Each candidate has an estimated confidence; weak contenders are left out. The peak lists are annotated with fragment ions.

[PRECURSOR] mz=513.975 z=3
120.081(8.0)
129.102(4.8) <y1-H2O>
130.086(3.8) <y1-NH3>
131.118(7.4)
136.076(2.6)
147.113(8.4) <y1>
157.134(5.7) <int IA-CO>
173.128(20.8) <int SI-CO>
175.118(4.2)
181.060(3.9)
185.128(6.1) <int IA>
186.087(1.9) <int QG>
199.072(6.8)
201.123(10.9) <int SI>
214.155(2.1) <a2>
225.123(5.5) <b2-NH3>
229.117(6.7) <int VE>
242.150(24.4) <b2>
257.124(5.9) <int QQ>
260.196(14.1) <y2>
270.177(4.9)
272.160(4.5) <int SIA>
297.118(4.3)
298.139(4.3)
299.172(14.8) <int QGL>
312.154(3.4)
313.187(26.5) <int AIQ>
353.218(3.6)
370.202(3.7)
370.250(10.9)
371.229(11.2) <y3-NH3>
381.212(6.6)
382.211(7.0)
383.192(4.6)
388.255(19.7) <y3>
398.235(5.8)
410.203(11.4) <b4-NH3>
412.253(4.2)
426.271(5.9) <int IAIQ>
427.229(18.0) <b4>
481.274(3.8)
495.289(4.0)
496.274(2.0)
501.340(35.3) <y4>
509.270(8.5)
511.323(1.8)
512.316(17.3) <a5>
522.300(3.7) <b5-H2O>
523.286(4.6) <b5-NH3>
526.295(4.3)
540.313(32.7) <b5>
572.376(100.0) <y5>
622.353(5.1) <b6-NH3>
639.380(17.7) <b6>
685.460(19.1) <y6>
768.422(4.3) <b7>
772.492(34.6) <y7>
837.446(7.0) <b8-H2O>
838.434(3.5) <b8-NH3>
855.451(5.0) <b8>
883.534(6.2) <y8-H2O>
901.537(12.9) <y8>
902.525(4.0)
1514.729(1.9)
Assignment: LQQGLVESIAIQIK
Conf.: 0.99
Mods: none; Chemical formula: C69H122N18O21; Calculated monoisotopic mass: 1538.9032 Da; Intensity explained: 81%; Backbone bonds with an ion: 11 of 13; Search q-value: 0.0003

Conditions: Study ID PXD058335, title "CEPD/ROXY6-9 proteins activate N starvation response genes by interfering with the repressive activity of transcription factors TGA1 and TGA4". Derived from Arabidopsis thaliana. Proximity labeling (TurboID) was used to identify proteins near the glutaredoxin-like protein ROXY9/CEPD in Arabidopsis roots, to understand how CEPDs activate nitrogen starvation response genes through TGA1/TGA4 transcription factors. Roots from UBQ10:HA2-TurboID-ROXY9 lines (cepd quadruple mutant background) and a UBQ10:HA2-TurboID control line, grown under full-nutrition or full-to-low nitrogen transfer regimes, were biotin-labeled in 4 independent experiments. Conditions of this sample: strain: Col-0; material: root; treatment: biotin 150 µM, 1 h; extract: streptavidin pull-down of biotinylated proteins. The peptides come from proteins digested with trypsin. Acquisition was done on Q Exactive HF. These are deconvoluted peaks, so an ion of higher charge, the precursor included, can appear at its 1+ m/z.